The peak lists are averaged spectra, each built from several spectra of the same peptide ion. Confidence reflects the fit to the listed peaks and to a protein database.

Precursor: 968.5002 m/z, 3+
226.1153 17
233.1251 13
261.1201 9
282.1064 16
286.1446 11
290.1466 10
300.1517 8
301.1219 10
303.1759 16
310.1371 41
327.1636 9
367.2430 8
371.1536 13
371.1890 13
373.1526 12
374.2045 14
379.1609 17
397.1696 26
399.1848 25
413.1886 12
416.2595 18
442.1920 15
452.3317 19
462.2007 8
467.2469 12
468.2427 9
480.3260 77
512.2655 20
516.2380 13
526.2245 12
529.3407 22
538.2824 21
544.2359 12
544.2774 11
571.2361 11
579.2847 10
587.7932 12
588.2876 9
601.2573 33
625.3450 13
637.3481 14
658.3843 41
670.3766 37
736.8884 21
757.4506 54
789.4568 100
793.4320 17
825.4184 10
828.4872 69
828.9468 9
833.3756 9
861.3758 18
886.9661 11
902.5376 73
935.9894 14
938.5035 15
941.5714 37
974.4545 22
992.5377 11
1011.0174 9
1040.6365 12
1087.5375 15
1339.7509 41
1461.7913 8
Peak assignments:
303.1759	y2
416.2595	y3
529.3407	y4
658.3843	y5
757.4506	y6
828.4872	y7
941.5714	y8
1040.6365	y9
1339.7509	y12
670.3766	y12++
310.1371	b3
397.1696	b4
544.2359	b5
601.2573	b6
861.3758	b8
974.4545	b9
1087.5375	b10
379.1609	b4-H2O
526.2245	b5-H2O
516.2380	a5
833.3756	a8
233.1251	int PY-CO
261.1201	int PY
300.1517	int AVE
371.1536	int APSD
374.2045	int PYI
399.1848	int PSDV
512.2655	int PSDVL
Peptide call: PPDSFGPYIISM(ox)ATAPSDVLAVELLQR (99%)
Modified residues: oxidation on M12
Chemical formula: C131H207N31O41S
Monoisotopic mass: 2902.4786 Da
Share of listed intensity explained: 50%
Cleavages seen: 16 of 26

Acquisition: Sampled organism(s): Zea mays. Fragmentation method: CID.